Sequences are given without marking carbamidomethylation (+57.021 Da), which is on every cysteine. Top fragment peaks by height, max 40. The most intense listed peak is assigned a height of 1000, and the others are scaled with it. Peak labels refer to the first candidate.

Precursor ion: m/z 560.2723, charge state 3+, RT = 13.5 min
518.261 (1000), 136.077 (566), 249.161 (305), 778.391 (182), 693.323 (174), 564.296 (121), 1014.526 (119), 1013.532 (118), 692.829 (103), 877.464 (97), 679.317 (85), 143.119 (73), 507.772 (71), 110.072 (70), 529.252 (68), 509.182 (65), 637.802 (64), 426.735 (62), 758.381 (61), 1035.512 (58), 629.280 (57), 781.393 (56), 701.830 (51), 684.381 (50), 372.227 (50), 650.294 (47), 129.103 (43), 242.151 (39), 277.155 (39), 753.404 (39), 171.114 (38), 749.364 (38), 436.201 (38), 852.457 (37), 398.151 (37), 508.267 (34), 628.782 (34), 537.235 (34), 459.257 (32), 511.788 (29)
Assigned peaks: 136.077 immonium Y, 249.161 a2, 778.391 y6, 693.323 y11-NH3 2+, 564.296 y4, 1014.526 y8, 692.829 y11-H2O 2+, 877.464 y7, 679.317 y5, 110.072 immonium H, 637.802 y10 2+, 758.381 y12 2+, 629.280 y10-NH3 2+, 701.830 y11 2+, 129.103 y1-H2O, 242.151 LQ internal, 277.155 b2, 749.364 y12-H2O 2+, 398.151 MEH internal
Putative peptide: YLQMEHVVDTCRK (almost certain)
Modified residues: only the fixed ones
Formula: C71H115N21O22S2
Intensity explained: 53%
Species: Homo sapiens
Neutral mass: 1677.795 Da
Cleavage: one end was not made by the enzyme
Stretches of unproven order: M4-E5, T10-K13

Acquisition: Taxonomy: Homo sapiens. Experimental condition: material: BCL6 immunocomplex gel band; extract: BCL6 immunoprecipitation, in-gel trypsin digest; treatment: bait: BCL6. The peptides result from digestion with trypsin. The instrument was Orbitrap Fusion Lumos, and the fragmentation method was HCD.